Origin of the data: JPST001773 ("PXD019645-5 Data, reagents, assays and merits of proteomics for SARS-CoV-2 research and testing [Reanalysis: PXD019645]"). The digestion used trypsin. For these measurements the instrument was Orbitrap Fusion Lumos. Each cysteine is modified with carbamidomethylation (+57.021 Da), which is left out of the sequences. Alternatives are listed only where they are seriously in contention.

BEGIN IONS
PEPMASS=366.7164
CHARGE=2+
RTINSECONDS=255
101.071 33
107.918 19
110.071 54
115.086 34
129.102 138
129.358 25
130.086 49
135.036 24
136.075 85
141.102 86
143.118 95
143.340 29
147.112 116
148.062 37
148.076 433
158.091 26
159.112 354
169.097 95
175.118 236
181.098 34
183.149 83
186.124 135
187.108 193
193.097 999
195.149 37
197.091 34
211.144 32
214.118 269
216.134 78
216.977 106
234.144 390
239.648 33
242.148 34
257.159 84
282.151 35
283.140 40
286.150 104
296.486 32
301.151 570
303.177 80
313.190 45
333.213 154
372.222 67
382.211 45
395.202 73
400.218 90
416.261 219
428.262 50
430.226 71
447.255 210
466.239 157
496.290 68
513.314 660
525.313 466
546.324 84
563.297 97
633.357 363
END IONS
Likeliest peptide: VSVNVSK - near certain, 99%
Elemental formula: C31H57N9O11
Calculated mass: 731.4178 Da
Mass error: +0.7 ppm
Matched intensity: 37%
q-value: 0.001
Neutral mass: 731.418 Da
Fragment ions:
- 301.15: int(SVN)
- 234.14: y2
- 633.36: y6
- 159.11: a2
- 447.26: y4
- 187.11: b2
- 333.21: y3
- 129.10: y1-H2O
- 147.11: y1
- 169.10: b2-H2O
- 400.22: b4
- 546.32: y5
- 216.13: y2-H2O
- 430.23: y4-NH3
- 372.22: a4
- 130.09: y1-NH3
- 382.21: b4-H2O
- 283.14: int(SVN-H2O)